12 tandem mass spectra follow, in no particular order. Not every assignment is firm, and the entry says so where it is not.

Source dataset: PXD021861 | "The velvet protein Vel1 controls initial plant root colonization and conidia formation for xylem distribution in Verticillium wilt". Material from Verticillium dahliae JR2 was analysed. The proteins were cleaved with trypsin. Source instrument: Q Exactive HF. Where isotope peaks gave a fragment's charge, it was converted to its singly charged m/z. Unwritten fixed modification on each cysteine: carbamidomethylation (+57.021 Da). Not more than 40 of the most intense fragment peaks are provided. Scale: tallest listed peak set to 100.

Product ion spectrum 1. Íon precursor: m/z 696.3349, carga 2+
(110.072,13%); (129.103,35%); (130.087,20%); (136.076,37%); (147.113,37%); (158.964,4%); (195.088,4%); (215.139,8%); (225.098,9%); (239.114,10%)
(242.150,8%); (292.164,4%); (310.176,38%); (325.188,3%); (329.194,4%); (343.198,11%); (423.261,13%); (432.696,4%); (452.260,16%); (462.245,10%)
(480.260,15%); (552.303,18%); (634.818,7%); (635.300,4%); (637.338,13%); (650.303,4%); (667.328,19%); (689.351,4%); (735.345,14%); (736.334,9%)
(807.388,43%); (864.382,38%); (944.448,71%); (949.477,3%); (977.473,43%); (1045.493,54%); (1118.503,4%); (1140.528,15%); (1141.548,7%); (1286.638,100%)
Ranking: no confident match

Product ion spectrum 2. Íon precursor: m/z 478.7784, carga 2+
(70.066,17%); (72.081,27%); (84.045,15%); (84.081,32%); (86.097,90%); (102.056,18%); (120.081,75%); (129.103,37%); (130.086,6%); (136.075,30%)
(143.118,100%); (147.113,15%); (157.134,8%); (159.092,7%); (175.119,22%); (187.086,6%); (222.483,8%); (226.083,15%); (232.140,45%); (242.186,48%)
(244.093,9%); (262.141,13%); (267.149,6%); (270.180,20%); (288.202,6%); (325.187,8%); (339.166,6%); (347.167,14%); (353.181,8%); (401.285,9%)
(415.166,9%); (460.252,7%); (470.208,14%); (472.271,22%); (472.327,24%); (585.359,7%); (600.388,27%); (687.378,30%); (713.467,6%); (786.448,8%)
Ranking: {"ENLQAILR": "probable, 95%"}
Chemical formula: C41H73N13O13
Matched intensity: 28%
Protein match: MoaB/Mog domain-containing protein (BJF96_g2469, A0A2J8F088)
Species: Verticillium dahliae
Peak labels:
| m/z | ion |
|---|---|
| 86.097 | imm. L/I |
| 600.388 | y5 |
| 472.327 | y4 |
| 175.119 | y1 |
| 102.056 | a1 |
| 84.045 | imm. E-H2O |
| 226.083 | b2-H2O |
| 244.093 | b2 |
| 401.285 | y3 |
| 288.202 | y2 |
| 339.166 | b3-H2O |
| 713.467 | y6 |

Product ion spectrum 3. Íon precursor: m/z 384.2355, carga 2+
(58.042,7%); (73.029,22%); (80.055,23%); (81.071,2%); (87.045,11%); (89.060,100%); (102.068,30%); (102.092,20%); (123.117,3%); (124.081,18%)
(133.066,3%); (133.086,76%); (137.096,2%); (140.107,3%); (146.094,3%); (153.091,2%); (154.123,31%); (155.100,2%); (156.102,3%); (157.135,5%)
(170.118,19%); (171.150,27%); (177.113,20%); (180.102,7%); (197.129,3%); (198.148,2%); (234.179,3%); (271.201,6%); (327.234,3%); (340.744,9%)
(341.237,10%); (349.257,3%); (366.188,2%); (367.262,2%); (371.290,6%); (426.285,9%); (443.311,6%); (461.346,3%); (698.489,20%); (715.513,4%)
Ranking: no peptide assigned

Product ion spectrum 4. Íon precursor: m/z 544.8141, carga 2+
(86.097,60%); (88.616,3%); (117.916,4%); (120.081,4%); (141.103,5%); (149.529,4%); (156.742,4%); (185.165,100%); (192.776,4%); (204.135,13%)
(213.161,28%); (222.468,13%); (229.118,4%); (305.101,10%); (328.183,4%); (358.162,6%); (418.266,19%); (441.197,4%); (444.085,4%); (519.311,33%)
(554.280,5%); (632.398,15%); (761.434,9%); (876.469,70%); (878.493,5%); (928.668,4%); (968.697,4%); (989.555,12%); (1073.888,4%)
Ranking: no confident match

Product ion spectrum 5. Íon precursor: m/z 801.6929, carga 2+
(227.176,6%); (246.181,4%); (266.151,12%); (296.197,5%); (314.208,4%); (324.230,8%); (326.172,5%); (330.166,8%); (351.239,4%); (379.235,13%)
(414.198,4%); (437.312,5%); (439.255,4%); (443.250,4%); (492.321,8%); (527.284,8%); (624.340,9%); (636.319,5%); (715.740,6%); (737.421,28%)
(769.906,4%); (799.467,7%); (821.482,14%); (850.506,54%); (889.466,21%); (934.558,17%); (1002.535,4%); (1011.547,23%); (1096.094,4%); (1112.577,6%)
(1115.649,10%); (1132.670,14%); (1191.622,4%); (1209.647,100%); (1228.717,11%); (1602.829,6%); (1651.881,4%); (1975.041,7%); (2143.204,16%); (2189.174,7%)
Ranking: no reliable match

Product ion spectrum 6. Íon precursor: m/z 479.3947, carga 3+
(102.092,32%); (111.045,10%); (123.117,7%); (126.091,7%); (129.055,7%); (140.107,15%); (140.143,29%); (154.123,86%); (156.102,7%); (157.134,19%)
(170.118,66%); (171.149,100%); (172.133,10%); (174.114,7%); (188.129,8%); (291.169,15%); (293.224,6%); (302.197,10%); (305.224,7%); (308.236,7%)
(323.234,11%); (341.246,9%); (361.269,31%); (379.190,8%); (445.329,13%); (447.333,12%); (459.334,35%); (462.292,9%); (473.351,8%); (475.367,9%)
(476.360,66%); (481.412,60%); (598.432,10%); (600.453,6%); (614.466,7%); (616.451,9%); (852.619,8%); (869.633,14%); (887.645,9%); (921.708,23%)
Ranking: none found

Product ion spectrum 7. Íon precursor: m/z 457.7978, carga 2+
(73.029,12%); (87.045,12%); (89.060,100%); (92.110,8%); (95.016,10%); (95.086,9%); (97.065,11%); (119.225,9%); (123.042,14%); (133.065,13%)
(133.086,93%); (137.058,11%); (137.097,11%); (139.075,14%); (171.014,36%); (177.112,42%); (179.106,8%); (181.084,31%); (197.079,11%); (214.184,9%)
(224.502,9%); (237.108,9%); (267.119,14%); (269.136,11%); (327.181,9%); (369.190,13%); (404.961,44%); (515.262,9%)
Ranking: unassigned

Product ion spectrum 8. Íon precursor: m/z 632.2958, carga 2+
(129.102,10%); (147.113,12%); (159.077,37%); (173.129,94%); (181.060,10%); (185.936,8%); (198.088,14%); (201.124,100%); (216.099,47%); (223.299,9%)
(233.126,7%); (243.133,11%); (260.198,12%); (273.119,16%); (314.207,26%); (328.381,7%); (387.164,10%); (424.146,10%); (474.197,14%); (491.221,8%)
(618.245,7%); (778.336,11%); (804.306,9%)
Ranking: no peptide assigned

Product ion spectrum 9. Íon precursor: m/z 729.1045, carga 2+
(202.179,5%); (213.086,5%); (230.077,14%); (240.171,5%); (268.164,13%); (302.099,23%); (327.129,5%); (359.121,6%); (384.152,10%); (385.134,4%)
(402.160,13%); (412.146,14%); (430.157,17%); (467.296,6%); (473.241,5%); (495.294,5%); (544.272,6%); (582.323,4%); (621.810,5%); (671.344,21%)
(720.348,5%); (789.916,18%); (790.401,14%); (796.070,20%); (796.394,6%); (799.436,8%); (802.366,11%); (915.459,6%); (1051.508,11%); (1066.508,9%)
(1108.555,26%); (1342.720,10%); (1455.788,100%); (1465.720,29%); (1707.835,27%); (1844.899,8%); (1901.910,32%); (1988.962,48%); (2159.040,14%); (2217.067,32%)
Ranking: unidentified

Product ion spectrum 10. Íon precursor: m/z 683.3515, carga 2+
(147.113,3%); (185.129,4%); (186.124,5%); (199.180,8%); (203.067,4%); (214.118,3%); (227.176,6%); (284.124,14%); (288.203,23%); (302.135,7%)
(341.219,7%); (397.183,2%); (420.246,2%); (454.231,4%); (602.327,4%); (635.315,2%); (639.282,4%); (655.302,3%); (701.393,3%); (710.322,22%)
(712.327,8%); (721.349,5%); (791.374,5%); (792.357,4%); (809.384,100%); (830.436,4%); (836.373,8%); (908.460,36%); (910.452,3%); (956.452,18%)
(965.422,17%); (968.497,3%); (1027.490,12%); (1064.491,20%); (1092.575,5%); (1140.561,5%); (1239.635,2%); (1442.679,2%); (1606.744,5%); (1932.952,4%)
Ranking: not identified

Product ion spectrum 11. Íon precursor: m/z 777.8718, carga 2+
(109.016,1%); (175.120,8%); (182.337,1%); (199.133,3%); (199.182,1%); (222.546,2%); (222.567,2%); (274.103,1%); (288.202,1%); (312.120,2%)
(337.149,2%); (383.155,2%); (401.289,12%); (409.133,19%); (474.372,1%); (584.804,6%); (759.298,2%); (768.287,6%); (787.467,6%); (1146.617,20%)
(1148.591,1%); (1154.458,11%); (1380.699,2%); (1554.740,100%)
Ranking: {"KEEM(ox)ENTEFLLR": "unlikely, 35%"}
Peak labels:
| m/z | ion |
|---|---|
| 1554.740 | prec |
| 401.289 | y3 |
| 1154.458 | b9 |
| 175.120 | y1 |
| 759.298 | b6-H2O |
| 288.202 | y2 |

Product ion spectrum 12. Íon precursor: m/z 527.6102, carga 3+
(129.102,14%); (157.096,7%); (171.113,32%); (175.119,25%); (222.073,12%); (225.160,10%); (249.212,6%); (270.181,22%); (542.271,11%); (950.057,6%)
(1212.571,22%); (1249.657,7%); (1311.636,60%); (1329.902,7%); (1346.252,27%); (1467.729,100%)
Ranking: {"IGVVEHDEEKGGRR": "probable, 90%"}
Chemical formula: C65H109N23O23
Matched intensity: 79%
Protein match: 40S ribosomal protein S19 (BJF96_g7062, A0A2J8BY13)
Species: Verticillium dahliae
Peak labels:
| m/z | ion |
|---|---|
| 1467.729 | y13 |
| 1311.636 | y11 |
| 171.113 | b2 |
| 175.119 | y1 |
| 270.181 | b3 |
| 1212.571 | y10 |
| 129.102 | internal GV-CO |
| 542.271 | y9++ |
| 157.096 | internal GV |